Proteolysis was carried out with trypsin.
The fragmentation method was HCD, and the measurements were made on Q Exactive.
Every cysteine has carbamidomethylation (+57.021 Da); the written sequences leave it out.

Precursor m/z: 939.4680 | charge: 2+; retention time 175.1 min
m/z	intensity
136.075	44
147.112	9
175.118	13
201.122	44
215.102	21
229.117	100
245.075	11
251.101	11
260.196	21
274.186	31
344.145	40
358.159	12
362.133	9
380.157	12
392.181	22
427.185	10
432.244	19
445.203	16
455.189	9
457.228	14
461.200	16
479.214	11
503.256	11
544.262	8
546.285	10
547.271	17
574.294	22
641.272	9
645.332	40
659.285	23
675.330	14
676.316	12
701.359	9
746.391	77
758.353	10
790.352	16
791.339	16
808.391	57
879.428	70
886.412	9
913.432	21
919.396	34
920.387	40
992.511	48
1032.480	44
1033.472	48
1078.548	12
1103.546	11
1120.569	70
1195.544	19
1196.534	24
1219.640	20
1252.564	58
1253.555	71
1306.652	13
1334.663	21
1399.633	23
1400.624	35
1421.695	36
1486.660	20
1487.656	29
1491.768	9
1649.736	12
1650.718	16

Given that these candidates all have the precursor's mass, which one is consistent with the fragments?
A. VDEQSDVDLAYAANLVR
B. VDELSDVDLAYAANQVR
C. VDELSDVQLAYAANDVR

Option C.

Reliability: 99%
Identified fragments:
ion	m/z
imm Y	136.08
y_1+	175.12
b_2+	215.10
y_2+	274.19
b_3+	344.15
int DEL	358.16
b_4+	457.23
y_4+	503.26
b_5+	544.26
y_5+	574.29
b_6-H2O+	641.27
y_6+	645.33
b_6+	659.29
b_7+	758.35
y_7+	808.39
y_8+	879.43
b_8+	886.41
y_9+	992.51
y_10-NH3+	1103.55
y_10+	1120.57
y_11+	1219.64
y_12+	1334.66
y_13+	1421.70